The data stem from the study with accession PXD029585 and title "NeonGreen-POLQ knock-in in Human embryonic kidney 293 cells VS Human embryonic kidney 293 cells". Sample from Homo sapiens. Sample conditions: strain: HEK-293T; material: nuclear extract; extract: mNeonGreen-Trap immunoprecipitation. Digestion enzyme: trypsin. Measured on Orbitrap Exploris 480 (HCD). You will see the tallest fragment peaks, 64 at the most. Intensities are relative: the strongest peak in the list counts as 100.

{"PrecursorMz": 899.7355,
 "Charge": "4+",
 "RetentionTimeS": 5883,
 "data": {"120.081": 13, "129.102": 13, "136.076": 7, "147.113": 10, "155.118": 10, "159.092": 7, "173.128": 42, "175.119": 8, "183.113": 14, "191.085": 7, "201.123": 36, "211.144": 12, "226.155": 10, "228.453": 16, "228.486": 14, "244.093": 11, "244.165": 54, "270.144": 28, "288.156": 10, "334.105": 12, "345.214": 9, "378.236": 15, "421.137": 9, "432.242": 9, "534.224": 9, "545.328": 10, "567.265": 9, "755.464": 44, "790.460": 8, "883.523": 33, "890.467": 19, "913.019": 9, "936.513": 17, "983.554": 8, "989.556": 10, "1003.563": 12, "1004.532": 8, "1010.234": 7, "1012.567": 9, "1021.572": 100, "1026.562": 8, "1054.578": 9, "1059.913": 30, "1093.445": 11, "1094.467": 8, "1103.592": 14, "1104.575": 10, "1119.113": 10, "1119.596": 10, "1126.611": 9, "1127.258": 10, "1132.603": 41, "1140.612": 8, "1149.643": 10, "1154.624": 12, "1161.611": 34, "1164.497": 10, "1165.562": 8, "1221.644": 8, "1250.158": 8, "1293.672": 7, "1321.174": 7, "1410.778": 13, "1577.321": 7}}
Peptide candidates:
- LSSMDPAMLERLLSLDRLLASQGSQGAPLLSTPK: 90%
Bonds covered: 12 of 33 | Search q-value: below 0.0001 | Organism: Homo sapiens | Residues whose order the peaks leave open: P6-Q25, G26-A27, P28-L29
Peak assignments:
ion	m/z
y1-H2O	129.102
y1	147.113
a2	173.128
b2-H2O	183.113
b2	201.123
int. PL	211.144
y2-H2O	226.155
y2	244.165
b3-H2O	270.144
b3	288.156
int. SMD	334.105
y3	345.214
y7++	378.236
int. SSMD	421.137
y4	432.242
b5	534.224
y5	545.328
y7	755.464
y9	883.523
y29+++	1021.572
y30+++	1059.913
y31+++	1103.592
y32+++	1132.603
y33+++	1161.611